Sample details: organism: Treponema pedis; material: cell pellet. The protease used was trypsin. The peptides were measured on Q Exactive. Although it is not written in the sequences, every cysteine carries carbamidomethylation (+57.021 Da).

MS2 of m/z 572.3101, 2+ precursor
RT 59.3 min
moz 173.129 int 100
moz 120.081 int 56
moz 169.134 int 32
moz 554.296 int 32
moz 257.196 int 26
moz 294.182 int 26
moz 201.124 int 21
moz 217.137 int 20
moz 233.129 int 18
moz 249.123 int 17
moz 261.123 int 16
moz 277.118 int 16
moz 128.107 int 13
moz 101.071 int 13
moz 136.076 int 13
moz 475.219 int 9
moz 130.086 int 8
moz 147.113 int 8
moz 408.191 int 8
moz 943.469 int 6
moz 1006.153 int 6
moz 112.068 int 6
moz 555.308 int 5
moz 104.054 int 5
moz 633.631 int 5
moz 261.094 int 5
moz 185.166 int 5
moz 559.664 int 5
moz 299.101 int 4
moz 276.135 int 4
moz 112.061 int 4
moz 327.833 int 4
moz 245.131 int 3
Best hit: TVFELPYFK, fairly confident
Monoisotopic mass: 1142.6012 Da; Precursor mass error: +3.9 ppm; Backbone bonds with an ion: 4 of 8; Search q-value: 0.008; From protein: Phosphatidylglycerol lysyltransferase C-terminal domain-containing protein (TPE_0849, S5ZT83); Protein positions: 104-112; Neutral mass: 1142.606 Da; Residues whose order the peaks leave open: T1-V2, F3-L5, P6-Y7
Interpreted peaks: 120.081: F immonium, 130.086: y1-NH3+, 136.076: Y immonium, 147.113: y1+, 173.129: a2+, 201.124: b2+, 233.129: int. PY-CO, 249.123: int. FE-CO, 261.123: int. PY, 277.118: int. FE, 294.182: y2+, 408.191: int. PYF, 554.296: y4+